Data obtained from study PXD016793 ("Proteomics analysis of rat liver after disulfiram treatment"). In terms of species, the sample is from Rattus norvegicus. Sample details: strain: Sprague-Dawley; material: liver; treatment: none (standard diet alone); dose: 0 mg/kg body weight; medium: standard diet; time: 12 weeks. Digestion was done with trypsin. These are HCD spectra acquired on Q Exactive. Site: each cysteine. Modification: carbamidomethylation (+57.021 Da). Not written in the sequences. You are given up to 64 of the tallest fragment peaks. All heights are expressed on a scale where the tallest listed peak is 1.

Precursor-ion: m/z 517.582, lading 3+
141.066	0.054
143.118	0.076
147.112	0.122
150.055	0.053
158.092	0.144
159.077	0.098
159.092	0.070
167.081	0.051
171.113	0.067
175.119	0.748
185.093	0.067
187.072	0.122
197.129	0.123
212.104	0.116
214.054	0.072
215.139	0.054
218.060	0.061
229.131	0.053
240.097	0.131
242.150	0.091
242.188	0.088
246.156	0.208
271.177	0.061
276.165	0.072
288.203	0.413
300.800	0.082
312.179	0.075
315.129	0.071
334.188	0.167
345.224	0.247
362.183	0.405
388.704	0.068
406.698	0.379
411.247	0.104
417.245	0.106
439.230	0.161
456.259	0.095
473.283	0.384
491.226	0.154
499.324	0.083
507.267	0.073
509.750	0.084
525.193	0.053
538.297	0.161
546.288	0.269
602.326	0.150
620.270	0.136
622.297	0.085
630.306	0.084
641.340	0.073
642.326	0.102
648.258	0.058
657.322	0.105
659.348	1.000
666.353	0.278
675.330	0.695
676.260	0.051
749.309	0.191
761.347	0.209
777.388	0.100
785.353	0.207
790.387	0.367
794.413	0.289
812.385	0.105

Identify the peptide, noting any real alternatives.
- LKEGDSMMGEQVAR	near certain

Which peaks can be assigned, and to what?
158.092 y1-NH3, 175.119 y1, 229.131 y2-NH3, 242.188 b2, 246.156 y2, 315.129 int. GEQ, 345.224 y3, 456.259 y4-NH3, 473.283 y4, 602.326 y5, 630.306 b6, 641.340 y6-H2O, 642.326 y6-NH3, 659.348 y6, 761.347 b7, 790.387 y7